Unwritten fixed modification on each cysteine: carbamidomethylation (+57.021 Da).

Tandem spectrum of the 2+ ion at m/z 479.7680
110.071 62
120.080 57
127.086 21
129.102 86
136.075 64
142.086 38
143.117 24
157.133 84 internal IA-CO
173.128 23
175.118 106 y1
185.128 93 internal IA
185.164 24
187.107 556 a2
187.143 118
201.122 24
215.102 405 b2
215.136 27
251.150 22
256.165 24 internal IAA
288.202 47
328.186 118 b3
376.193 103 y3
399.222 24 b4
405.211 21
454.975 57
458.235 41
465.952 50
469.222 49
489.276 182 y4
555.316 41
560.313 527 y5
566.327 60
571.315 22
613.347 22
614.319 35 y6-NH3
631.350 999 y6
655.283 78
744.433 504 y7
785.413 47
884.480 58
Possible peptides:
- N[Deamidated]VIAALNSR	99%
Molecular formula: C40H71N13O14
Calculated monoisotopic mass: 957.5243 Da
Bond coverage: 6 of 8
Protein: ER membrane protein complex subunit 1 (EMC1, Q8N766)
Order not shown by the fragments: N1-V2, N7-S8

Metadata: Sampled organism(s): Homo sapiens. The protease used was trypsin. Ion dissociation was performed by HCD.